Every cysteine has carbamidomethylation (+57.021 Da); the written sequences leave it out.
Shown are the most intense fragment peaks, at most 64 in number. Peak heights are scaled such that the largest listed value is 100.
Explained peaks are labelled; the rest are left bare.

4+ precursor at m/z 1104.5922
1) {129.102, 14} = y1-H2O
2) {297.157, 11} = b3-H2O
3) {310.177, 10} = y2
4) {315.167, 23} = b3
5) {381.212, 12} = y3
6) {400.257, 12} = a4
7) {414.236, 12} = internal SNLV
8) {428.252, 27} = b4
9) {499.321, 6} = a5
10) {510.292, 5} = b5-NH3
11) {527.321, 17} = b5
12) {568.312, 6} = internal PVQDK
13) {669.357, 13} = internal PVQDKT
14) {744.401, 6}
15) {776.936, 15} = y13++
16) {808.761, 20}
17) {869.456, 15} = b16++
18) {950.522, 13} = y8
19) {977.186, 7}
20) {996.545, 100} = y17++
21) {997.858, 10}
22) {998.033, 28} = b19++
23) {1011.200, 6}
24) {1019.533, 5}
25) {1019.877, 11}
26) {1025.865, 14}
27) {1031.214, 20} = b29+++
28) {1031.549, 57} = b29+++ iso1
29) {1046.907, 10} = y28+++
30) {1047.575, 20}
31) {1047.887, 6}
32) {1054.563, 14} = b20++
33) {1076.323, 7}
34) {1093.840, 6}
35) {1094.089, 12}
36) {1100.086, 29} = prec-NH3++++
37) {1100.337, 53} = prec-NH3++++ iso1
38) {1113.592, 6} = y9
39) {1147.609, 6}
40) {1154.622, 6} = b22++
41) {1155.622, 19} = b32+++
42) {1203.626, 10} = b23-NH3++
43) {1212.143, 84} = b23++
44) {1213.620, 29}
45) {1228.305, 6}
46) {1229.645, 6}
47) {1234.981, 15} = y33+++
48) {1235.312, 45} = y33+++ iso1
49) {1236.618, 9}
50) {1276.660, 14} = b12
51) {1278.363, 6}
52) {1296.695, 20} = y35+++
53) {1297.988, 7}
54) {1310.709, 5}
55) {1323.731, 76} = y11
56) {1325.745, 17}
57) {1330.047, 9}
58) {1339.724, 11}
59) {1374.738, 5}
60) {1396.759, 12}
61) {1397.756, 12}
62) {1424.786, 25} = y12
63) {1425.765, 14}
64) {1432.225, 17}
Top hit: LSNLVGKPSENHPLHNSGLLSLDPVQDKTPLYSQLLQAYK with an M+1 precursor (90%)
Modified residues: none
Chemical formula: C198H317N53O61
Theoretical neutral mass: 4413.3332 Da
Share of listed intensity explained: 74%
Protein: Mediator of RNA polymerase II transcription subunit 27 (MED27, Q6P2C8)
Species: Homo sapiens

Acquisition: Species sampled: Homo sapiens. Enzyme: trypsin. The data were collected using HCD fragmentation.